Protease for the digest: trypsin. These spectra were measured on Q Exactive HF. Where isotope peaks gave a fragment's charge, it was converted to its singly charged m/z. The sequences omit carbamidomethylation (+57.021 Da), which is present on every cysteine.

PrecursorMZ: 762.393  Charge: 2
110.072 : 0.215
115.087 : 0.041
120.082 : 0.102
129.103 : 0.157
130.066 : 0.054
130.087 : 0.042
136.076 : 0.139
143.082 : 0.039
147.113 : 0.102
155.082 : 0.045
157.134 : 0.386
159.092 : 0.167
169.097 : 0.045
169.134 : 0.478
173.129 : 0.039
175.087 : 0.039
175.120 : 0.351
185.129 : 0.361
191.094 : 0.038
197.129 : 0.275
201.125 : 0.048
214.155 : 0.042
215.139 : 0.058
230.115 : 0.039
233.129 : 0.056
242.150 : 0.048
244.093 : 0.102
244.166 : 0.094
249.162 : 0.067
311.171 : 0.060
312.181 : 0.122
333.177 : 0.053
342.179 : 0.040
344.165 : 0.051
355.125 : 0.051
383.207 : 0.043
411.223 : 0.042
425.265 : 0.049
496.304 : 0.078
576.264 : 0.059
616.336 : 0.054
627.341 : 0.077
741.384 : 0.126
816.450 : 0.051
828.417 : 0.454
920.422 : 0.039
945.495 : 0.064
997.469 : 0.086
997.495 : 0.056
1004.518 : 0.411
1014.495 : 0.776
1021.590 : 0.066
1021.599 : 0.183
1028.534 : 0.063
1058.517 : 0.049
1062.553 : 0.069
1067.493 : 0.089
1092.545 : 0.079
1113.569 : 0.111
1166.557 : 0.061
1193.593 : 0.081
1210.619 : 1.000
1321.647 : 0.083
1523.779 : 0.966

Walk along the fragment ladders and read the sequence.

The precursor sits at m/z 762.393 with charge 2+, so the neutral mass is 1522.771 Da.

y ladder (C-terminus first), start = water + proton (19.018):
y1 175.120: +156.102 = R
y2 312.181: +137.061 = H
y3 425.265: +113.084 = L/I
y4 496.304: +71.039 = A
y5 627.341: +131.037 = M
y6 741.384: +114.043 = N
y7 828.417: +87.033 = S
y8 1014.495: +186.078 = W
y9 1113.569: +99.074 = V
y10 1210.619: +97.050 = P
Step from the last y ion to MH+: 313.16 = an unassigned stretch

The b series goes from the N-terminus, and its starting value is a proton (1.007):
b2 185.129: +184.122 = possibly A + L/I
b4 411.223: +226.094 = possibly E + P

Joining the ladders at b 185.129 and y 1210.619: 129.04 = E

Partial sequence: <gap 184.122>EPVWSNMALHR. I and L are not distinguished.

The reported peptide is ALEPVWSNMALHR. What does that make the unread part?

AL accounts for the 184.122 gap (calc. 184.121).
Peptide mass: 1522.771 Da (calculated).

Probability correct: 0.99
Labelled peaks: 110.07: imm. H, 157.13: a2, 159.09: imm. W, 169.13: internal-PV-CO, 175.12: y1, 185.13: b2, 197.13: internal-PV, 312.18: y2, 383.21: internal-PVW, 411.22: b4, 425.27: y3, 496.30: y4, 627.34: y5, 741.38: y6, 828.42: y7, 997.47: y8-NH3, 1014.50: y8, 1113.57: y9, 1193.59: y10-NH3, 1210.62: y10, 1321.65: y11-H2O, 1523.78: precursor